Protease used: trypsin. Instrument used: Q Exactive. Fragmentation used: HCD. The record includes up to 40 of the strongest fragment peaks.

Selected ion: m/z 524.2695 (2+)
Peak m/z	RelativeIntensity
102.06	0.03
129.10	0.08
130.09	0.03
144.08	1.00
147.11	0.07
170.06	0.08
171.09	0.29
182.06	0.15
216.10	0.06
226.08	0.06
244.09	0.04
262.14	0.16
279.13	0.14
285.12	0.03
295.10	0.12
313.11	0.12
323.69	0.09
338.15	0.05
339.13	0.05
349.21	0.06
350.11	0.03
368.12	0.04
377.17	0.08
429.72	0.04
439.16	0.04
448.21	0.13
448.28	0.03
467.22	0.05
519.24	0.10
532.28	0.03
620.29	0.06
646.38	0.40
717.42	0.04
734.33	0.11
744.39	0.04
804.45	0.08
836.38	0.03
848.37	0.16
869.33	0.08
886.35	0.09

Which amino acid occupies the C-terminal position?
Lysine (K)

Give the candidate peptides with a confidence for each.
ENSAPTVTTK (prob. 99%)

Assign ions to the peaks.
102.06,a1
129.10,y1-H2O
130.09,y1-NH3
147.11,y1
216.10,a2
226.08,b2-H2O
244.09,b2
313.11,b3-H2O
323.69,y6^2
349.21,y3
448.28,y4
646.38,y6
717.42,y7
804.45,y8